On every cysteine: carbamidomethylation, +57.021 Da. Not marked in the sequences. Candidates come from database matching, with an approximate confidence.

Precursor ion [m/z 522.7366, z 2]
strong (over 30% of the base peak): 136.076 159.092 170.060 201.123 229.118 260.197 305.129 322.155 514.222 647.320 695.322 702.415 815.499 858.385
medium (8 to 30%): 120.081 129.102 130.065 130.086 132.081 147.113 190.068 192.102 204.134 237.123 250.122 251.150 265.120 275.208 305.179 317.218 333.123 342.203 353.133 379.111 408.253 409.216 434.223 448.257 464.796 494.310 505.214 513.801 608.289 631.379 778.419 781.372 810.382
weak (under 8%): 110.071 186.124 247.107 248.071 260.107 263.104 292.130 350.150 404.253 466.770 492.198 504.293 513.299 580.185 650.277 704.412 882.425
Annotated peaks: y1-H2O (129.102); y1-NH3 (130.086); imm Y (136.076); y1 (147.113); imm W (159.092); y2-H2O (186.124); y2 (204.134); y3 (317.218); a2 (322.155); b2 (350.150); int. SCM (379.111); y4 (448.257); int. SCML (492.198); p-NH3(2+) (514.222); y5 (608.289); y6 (695.322); y7 (858.385)
Candidate: WYSCMLGK
Match confidence: confident
Other candidates: none
Formula: C47H69N11O12S2
Precursor mass error: +1.7 ppm
Backbone bonds with an ion: 7 of 7
Neutral mass: 1043.459 Da

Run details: Data were collected with HCD fragmentation on Orbitrap Fusion ETD. No biological sample was used; the peptides were synthesised.